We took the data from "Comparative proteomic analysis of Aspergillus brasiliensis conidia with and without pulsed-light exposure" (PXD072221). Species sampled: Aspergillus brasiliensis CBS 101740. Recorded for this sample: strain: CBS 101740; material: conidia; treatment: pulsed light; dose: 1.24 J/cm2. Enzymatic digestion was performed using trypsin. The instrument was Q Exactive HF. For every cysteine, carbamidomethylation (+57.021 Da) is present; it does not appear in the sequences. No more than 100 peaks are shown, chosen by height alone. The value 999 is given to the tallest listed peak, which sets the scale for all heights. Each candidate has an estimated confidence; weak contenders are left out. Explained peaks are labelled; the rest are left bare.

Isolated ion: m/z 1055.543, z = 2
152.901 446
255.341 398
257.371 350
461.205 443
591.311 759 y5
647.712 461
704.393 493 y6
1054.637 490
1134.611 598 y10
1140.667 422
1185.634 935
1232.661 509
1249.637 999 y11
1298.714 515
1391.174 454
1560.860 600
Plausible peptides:
1) LLEYDNIDGM(ox)ILLSELSR	0.60
2) something unlisted	0.40
Measured neutral mass: 2109.071 Da